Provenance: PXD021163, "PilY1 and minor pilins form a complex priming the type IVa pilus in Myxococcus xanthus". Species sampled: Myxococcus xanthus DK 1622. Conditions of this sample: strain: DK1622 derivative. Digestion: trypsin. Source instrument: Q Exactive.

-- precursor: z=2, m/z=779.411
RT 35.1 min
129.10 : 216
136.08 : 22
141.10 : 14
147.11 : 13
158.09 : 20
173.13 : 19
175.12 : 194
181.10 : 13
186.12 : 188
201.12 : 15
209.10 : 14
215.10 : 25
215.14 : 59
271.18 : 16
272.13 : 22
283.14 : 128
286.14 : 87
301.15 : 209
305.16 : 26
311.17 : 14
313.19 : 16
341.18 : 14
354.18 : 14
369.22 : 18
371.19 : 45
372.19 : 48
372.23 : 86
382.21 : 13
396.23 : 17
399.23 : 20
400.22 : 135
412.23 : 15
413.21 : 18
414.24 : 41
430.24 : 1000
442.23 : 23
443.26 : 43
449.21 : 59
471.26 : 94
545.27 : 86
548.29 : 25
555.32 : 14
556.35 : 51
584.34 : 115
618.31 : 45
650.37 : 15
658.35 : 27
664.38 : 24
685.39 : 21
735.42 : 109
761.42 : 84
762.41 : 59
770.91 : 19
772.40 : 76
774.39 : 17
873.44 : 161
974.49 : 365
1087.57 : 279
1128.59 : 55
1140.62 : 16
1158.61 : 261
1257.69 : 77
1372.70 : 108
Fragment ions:
175.12: y1
430.24: y4
545.27: y5
658.35: y6
772.40: y7
873.44: y8
974.49: y9
1087.57: y10
1158.61: y11
1257.69: y12
1372.70: y13
186.12: b2
301.15: b3
400.22: b4
471.26: b5
584.34: b6
685.39: b7
1128.59: b11
158.09: y1-NH3
412.23: y4-H2O
413.21: y4-NH3
283.14: b3-H2O
382.21: b4-H2O
442.23: b9-NH3++
443.26: a5
556.35: a6
215.10: internal DV
215.14: internal LT
286.14: internal DVA
399.23: internal DVAL
414.24: internal KDVA
Proposed peptides:
- GKDVALTTNIDPSAR (strong)
Modifications: none
Chemical formula: C65H112N20O24
Explained intensity: 78%
Bonds covered: 11 of 14
From protein: histidine kinase (MXAN_0733, Q1DEC4)
Measured neutral mass: 1556.807 Da
Stretches of unproven order: G1-K2, P12-A14